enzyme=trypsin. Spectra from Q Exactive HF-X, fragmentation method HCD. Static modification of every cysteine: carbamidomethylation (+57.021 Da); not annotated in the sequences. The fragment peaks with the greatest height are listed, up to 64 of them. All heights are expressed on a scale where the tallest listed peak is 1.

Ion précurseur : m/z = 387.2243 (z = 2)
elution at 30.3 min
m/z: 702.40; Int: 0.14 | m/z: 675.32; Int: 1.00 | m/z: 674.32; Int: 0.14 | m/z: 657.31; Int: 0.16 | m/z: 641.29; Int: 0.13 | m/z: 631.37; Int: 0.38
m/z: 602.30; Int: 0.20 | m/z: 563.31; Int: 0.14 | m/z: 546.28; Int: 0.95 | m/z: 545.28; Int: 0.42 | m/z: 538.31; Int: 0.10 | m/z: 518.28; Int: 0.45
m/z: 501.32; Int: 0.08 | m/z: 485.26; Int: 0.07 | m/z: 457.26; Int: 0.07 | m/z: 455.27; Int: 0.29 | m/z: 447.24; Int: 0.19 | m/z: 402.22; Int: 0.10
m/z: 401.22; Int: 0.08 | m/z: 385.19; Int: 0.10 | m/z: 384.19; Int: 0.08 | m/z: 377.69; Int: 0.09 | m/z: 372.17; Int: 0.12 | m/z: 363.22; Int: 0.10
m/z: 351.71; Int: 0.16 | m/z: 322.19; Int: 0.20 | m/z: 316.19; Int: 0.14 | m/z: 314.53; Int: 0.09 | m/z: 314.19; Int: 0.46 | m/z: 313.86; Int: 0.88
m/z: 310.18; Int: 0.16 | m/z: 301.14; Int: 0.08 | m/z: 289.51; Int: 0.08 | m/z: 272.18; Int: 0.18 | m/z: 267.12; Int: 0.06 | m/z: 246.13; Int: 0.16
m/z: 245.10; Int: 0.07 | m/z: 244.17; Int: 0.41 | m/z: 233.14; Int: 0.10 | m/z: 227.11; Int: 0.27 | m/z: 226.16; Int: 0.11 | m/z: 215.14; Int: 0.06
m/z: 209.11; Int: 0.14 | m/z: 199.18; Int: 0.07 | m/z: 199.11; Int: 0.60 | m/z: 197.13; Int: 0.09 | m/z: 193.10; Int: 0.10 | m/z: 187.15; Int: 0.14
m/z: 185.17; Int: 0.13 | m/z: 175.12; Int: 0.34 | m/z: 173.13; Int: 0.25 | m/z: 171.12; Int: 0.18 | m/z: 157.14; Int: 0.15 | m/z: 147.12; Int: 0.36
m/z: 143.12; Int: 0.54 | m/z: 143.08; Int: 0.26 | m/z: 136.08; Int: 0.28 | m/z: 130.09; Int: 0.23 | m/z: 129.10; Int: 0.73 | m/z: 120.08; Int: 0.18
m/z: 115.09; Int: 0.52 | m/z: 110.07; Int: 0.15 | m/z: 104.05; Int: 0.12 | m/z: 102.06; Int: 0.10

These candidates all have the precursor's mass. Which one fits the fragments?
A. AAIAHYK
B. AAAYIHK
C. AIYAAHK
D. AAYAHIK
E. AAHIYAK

A.

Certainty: very high, 99%
Labelled peaks: 110.07 H immonium; 115.09 a2; 129.10 y1-H2O; 130.09 y1-NH3; 136.08 Y immonium; 143.08 b2; 147.12 y1; 310.18 y2; 316.19 y5^2; 322.19 internal IAH; 351.71 y6^2; 372.17 internal AHY; 447.24 y3; 485.26 internal IAHY; 518.28 y4; 631.37 y5; 702.40 y6